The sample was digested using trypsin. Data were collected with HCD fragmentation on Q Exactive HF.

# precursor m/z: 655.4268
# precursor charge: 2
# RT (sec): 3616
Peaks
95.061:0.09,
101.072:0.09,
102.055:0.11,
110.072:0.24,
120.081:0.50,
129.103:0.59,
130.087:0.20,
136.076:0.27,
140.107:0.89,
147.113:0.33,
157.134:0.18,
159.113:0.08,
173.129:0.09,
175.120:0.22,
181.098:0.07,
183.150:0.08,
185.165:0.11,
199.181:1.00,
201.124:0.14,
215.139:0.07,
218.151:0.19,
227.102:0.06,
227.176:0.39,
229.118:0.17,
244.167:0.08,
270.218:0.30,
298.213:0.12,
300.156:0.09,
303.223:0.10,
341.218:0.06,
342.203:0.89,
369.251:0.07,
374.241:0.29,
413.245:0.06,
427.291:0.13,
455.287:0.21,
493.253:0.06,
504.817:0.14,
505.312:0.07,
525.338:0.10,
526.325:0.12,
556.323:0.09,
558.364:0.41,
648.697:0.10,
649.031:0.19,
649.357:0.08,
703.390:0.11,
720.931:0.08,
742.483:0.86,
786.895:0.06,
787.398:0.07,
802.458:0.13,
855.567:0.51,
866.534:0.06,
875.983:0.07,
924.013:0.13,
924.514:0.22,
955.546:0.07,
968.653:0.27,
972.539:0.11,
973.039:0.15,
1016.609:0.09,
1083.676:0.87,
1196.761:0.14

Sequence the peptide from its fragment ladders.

The 2+ precursor at m/z 655.4268 corresponds to a neutral mass of 1308.839 Da.

For the y series, read from the C-terminus and start from water plus a proton (19.018):
y1 147.113: +128.095 = K
y2 218.151: +71.038 = A
y 374.241: +156.090 = a gap consistent with R, or G + V
y 558.364: +184.123 = a gap consistent with A + L/I
y 742.483: +184.119 = a gap consistent with A + L/I
y 855.567: +113.084 = L/I
y 968.653: +113.086 = L/I
y 1083.676: +115.023 = D
y 1196.761: +113.085 = L/I
From: last y ion; to: whole peptide (MH+); difference: 113.09 = L/I

b series, N-terminal residue first, counted from a proton (1.007):
b2 227.176: +226.169 = perhaps L/I + L/I
b3 342.203: +115.027 = D
b4 455.287: +113.084 = L/I

Reading, N- to C-terminus: LLDLL{184.119}{184.123}{156.090}AK (unresolved stretches are given as masses). Leu and Ile weigh the same, so both are written L.

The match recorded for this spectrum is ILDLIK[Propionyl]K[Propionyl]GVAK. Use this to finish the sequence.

- K[Propionyl]: calculated 184.121, observed 184.119
- K[Propionyl]: calculated 184.121, observed 184.123
- GV: calculated 156.090, observed 156.090
Total: 1308.838 Da calculated, 1308.839 Da from the precursor.

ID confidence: good
Peak identities: 147.113 = y1 | 218.151 = y2 | 374.241 = y4 | 558.364 = y5 | 742.483 = y6 | 855.567 = y7 | 968.653 = y8 | 1083.676 = y9 | 1196.761 = y10 | 227.176 = b2 | 342.203 = b3 | 455.287 = b4 | 129.103 = y1-18 | 130.087 = y1-17 | 201.124 = y2-17 | 199.181 = a2 | 427.291 = a4 | 229.118 = int LD | 270.218 = int IK[Propionyl]-28 | 298.213 = int IK[Propionyl] | 341.218 = int K[Propionyl]GV | 369.251 = int K[Propionyl]K[Propionyl] | 525.338 = int K[Propionyl]K[Propionyl]GV | 526.325 = int DLIK[Propionyl]